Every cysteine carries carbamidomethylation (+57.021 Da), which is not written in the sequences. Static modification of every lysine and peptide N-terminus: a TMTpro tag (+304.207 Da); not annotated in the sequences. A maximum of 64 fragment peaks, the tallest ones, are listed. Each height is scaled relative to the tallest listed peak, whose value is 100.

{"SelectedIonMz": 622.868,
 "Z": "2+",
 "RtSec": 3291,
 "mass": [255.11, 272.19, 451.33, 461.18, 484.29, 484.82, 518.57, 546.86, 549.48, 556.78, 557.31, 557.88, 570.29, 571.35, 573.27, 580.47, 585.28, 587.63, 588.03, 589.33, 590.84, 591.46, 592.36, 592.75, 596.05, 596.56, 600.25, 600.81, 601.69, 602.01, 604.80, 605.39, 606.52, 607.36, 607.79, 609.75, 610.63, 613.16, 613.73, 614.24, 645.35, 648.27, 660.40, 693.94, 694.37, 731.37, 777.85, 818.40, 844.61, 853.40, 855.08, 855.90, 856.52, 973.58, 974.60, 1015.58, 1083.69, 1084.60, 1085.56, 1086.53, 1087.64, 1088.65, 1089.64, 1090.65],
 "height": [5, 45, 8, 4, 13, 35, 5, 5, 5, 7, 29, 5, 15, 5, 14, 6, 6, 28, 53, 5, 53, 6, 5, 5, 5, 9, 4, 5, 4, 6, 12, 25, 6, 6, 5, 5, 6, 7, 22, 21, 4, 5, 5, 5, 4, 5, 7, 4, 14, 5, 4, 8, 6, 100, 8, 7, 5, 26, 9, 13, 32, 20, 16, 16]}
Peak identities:
272.19: y2+ +PR
585.28: y5+ +ALE
461.18: b2+ +GV
589.33: b3+ +Q
660.40: b4+ +A
731.37: b5+ +A
844.61: b6+ +L
973.58: b7+ +E
255.11: y2-NH3+
613.73: precursor-H2O++
974.60: b7+ isotope
Ranked matches:
1) GVQAALEPR [99%]
Formula: C48[13C]7H94N14[15N]2O16
Backbone bonds with an ion: 6 of 8
Source protein: Uncharacterized protein (KY5_1143c, A0A291Q353)
Organism: Streptomyces formicae
Precursor neutral mass: 1243.721 Da
Residues the ladder does not order: G1-V2, P8-R9

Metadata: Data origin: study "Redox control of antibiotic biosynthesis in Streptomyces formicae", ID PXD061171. The sample was taken from Streptomyces formicae. Experimental condition: material: whole-cell biomass; medium: SFM agar; time: 5 days growth. enzyme=trypsin. Fragmentation: CID; instrument: Orbitrap Eclipse. The fragment scans are low resolution (about ±0.5 m/z).